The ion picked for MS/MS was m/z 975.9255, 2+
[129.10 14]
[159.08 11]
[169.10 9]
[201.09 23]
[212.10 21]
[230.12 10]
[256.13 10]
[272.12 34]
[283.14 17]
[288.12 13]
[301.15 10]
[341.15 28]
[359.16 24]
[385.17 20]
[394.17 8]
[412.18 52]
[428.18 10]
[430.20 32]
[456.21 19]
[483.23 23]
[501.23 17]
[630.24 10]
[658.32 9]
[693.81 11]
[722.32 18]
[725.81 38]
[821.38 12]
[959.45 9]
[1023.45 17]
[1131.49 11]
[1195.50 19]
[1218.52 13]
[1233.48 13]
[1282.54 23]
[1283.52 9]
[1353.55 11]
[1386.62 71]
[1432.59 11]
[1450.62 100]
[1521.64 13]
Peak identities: 722.32 -> y6 | 821.38 -> y7 +V | 1023.45 -> y9 +SD | 1195.50 -> y11 +GD | 1282.54 -> y12 +S | 1353.55 -> y13 +A | 1450.62 -> y14 +P | 725.81 -> y14^2 | 1521.64 -> y15 +A | 159.08 -> b2 +AS | 230.12 -> b3 +A | 359.16 -> b4 +E | 430.20 -> b5 +A | 501.23 -> b6 +A | 129.10 -> y1-18 | 658.32 -> y6-64 | 959.45 -> y9-64 | 1131.49 -> y11-64 | 1386.62 -> y14-64 | 1432.59 -> y14-18 | 693.81 -> y14-64^2 | 212.10 -> b3-18 | 341.15 -> b4-18 | 412.18 -> b5-18 | 483.23 -> b6-18 | 169.10 -> internal-AP | 201.09 -> internal-AE | 256.13 -> internal-PAS | 272.12 -> internal-AEA | 288.12 -> internal-SAE | 428.18 -> internal-PASGD
Peptide candidates: {"ASAEAAPASGDSDVNM[+15.9949]QDAK": "very high, 99%"}
PTMs: oxidation on M16
Formula: C76H123N23O35S
Theoretical neutral mass: 1949.8273 Da
Share of listed intensity explained: 85%
Neutral mass: 1949.836 Da

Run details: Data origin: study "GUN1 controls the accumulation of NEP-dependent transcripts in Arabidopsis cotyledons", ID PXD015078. The sample was taken from Arabidopsis thaliana. Experimental condition: strain: Col-0; genotype: wild type; material: seedlings (cotyledons); treatment: none (no lincomycin); time: 6 days after sowing; extract: soluble protein fraction. Peptides were produced with trypsin as the protease. MS used: Q Exactive.